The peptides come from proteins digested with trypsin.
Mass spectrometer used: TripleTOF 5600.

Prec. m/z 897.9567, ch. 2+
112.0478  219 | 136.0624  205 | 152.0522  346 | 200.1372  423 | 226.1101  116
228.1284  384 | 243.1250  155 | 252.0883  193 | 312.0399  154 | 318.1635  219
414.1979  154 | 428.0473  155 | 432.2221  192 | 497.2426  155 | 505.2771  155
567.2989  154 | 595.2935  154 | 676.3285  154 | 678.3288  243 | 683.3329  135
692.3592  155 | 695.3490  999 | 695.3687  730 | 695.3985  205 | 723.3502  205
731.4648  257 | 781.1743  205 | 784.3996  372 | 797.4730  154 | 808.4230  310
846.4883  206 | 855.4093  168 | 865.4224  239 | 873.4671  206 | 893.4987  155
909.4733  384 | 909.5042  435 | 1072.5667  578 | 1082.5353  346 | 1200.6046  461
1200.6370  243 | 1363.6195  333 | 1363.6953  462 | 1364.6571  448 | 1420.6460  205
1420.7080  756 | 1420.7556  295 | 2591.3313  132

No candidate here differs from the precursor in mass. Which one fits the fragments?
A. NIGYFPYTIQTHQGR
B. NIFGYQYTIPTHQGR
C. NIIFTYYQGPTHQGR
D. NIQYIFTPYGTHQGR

NIFGYQYTIPTHQGR, labeled B. b and y ions that find a matching peak: 4 for A, 10 for B, 2 for C and 1 for D.

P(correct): 0.99
Explained peaks:
ion	m/z
y6	695.3490
y8	909.5042
y9	1072.5667
y10	1200.6046
y11	1363.6953
y12	1420.7080
y13++	784.3996
b4	432.2221
b5	595.2935
b6	723.3502
y6-NH3	678.3288
b9-H2O	1082.5353
a2	200.1372
a5	567.2989